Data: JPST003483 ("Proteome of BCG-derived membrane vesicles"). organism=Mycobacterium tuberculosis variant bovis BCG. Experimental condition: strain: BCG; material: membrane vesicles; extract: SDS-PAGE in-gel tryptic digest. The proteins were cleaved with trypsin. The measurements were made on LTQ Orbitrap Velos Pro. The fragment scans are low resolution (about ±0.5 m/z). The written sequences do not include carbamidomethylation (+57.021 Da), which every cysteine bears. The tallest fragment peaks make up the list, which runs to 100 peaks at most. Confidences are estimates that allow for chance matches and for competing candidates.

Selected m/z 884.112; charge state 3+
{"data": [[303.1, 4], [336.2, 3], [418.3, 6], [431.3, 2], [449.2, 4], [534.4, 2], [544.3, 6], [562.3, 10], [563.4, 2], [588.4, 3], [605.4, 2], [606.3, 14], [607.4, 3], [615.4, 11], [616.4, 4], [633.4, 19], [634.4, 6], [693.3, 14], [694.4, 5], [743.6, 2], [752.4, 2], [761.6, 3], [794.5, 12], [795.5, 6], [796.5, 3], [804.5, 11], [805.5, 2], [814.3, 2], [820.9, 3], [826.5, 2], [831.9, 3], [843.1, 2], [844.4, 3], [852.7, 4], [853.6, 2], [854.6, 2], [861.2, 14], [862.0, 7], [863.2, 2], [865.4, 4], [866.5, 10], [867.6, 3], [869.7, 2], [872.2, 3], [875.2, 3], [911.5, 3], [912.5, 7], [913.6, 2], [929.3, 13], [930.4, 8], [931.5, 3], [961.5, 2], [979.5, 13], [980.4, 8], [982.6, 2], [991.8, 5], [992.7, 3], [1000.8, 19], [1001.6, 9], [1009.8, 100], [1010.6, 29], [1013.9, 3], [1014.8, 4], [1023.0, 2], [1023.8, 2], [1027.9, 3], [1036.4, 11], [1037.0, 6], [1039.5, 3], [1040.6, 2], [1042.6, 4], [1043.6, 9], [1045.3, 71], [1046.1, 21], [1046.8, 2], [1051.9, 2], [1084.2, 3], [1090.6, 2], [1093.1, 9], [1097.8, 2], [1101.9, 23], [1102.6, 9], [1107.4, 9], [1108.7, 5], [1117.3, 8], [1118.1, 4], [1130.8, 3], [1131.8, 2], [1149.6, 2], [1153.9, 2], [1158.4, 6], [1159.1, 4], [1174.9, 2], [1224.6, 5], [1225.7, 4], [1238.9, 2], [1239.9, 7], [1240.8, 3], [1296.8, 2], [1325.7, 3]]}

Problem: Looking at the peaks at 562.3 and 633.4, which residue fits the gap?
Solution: The difference is 71.1, which corresponds to alanine (A), residue mass 71.0.

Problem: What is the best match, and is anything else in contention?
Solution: TAYLLAPSIISGDQIQNATSGMDQR
Certainty: 99%

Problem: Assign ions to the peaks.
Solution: 418.3 y3 | 606.3 y5 | 693.3 y6 | 794.5 y7 | 865.4 y8 | 979.5 y9 | 1107.4 y10 | 804.5 y15^2+ | 861.2 y16^2+ | 1009.8 y19^2+ | 1045.3 y20^2+ | 1101.9 y21^2+ | 336.2 b3 | 449.2 b4 | 562.3 b5 | 633.4 b6 | 1043.6 b10 | 1130.8 b11 | 929.3 b18^2+ | 544.3 b5-H2O | 615.4 b6-H2O | 912.5 b9-H2O | 1102.6 a11 | 563.4 b5 iso1 | 607.4 y5 iso1 | 616.4 b6-H2O iso1 | 634.4 b6 iso1 | 694.4 y6 iso1 | 795.5 y7 iso1 | 913.6 b9-H2O iso1 | 980.4 y9 iso1 | 1131.8 b11 iso1

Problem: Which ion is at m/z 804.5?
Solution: The signal at m/z 804.5 is annotated y15^2+: the last 15 residues (SGDQIQNATSGMDQR), charge 2+.